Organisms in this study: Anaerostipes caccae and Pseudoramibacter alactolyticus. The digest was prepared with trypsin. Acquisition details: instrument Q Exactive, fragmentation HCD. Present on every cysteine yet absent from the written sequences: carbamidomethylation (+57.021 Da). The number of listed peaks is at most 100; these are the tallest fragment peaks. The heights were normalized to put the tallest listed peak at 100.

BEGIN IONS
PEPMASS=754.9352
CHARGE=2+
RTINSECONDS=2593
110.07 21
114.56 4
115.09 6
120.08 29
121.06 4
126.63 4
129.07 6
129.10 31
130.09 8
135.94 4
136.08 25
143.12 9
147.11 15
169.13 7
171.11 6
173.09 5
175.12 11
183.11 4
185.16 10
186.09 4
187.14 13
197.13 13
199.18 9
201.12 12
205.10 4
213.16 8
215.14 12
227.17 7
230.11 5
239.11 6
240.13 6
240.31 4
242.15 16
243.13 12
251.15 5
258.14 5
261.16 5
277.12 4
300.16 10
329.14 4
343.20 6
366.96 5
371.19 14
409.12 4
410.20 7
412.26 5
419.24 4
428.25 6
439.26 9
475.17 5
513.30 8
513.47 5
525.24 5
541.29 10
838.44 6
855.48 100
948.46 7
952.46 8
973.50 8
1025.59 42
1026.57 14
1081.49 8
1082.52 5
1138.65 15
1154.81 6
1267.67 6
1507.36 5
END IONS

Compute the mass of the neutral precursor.
Mass (neutral) 1507.856 Da, computed as (m/z − 1.00728) × 2.

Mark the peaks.
175.12  y1
855.48  y7
428.25  y7^2
1025.59  y9
513.30  y9^2
129.07  b2
242.15  b3
371.19  b4
541.29  b6
419.24  y3-H2O
343.20  a4
143.12  internal GL-CO
171.11  internal GL
185.16  internal LV-CO
213.16  internal LV
215.14  internal LE-CO
243.13  internal LE
251.15  internal HL
300.16  internal GLE
110.07  Imm-H
136.08  Imm-Y

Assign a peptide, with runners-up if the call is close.
AGLELGIPAHLVYR
Conf.: high

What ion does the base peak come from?
Ion: y7. m/z: 855.48. Corresponds to the last 7 residues (PAHLVYR), charge 1+.

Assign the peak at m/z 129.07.
m/z: 129.07 | Ion: b2 | Description: the first 2 residues (AG), charge 1+